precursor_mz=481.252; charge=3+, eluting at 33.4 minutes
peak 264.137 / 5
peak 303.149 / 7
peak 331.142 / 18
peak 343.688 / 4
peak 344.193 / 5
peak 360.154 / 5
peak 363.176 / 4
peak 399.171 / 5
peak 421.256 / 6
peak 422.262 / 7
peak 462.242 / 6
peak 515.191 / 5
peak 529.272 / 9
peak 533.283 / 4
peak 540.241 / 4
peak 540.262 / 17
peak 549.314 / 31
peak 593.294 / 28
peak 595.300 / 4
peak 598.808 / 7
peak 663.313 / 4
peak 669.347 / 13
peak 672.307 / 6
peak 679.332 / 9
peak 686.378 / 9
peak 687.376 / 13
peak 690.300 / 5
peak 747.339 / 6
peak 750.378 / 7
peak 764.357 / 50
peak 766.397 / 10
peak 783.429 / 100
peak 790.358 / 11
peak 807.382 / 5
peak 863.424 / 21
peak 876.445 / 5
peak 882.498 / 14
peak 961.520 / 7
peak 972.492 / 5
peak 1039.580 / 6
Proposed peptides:
  TQC[Propionamide]GVVPHQVFR (0.90)
Mods: propionamide on C3 | Chemical formula: C63H100N20O17S | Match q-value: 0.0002 | Protein match: SH2 domain-containing protein 5 (SH2D5, Q6ZV89) | Residues: 336-347 | Protein's organism: Homo sapiens | Observed mass: 1440.734 Da | Residues the ladder does not order: T1-V5, V10-R12
Marked peaks:
internal-C[Propionamide]GV 331.142
y5++ 343.688
internal-PHQ 363.176
y3 421.256
y4 549.314
y5-NH3 669.347
y5 686.378
y6-NH3 766.397
y6 783.429
y7 882.498

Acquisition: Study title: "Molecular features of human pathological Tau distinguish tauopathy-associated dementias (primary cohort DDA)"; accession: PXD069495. The sample comes from Homo sapiens. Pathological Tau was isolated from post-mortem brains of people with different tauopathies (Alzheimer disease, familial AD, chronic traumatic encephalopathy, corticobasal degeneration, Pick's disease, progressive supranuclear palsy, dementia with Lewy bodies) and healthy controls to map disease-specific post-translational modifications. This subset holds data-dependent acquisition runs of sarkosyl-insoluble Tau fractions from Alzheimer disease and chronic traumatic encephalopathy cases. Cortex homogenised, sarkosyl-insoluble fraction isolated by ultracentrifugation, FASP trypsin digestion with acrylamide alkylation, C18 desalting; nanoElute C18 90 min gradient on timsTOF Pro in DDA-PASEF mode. The sample was digested using trypsin. Note that the instrument was timsTOF Pro.